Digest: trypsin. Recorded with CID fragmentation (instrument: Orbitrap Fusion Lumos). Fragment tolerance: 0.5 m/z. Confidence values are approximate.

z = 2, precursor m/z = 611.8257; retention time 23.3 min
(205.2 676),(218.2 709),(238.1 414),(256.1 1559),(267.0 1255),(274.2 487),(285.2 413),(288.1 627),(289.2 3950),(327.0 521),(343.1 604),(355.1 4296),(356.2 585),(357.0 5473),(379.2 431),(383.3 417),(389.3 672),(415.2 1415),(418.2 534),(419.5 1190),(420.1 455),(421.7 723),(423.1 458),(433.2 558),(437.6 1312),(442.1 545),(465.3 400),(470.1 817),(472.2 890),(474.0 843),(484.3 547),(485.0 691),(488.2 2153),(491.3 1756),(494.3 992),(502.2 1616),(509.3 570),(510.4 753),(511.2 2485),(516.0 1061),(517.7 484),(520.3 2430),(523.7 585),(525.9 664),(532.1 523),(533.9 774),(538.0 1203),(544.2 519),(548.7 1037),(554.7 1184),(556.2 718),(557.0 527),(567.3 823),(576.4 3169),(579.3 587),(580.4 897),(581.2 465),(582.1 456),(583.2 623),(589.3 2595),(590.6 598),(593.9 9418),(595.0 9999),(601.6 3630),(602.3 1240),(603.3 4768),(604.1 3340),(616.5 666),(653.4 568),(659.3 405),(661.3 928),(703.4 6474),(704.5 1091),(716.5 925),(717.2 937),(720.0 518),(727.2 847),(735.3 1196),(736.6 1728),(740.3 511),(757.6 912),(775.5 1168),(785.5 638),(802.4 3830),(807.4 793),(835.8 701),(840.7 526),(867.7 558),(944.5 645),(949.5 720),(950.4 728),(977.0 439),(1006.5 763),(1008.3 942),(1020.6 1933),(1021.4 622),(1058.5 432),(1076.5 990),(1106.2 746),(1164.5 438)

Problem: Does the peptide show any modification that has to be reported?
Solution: No, nothing to report.

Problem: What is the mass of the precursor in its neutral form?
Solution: 1221.637 Da, obtained as 2 × (m/z − 1.00728).

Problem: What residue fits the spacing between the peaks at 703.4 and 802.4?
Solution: Gap: 99.0 | Match: valine (V) | Residue mass: 99.1

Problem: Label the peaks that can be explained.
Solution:
y2: 218.2
b3-H2O: 256.1
b3: 274.2
y3: 289.2
y5: 488.2
b5-H2O: 502.2
b5: 520.3
a6: 579.3
b6-H2O: 589.3
parent-H2O(2+): 603.3
y7: 703.4
y7 iso1: 704.5
b7: 735.3
y8-NH3: 785.5
y8: 802.4
y9: 949.5
y10: 1020.6
y10 iso1: 1021.4
b11-H2O: 1058.5
b11: 1076.5

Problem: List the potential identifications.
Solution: TTAFVSQAQAAK
How sure: 0.99
Runners-up: none

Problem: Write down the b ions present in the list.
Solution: b3, b5, b7 and b11.

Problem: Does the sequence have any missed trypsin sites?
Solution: None.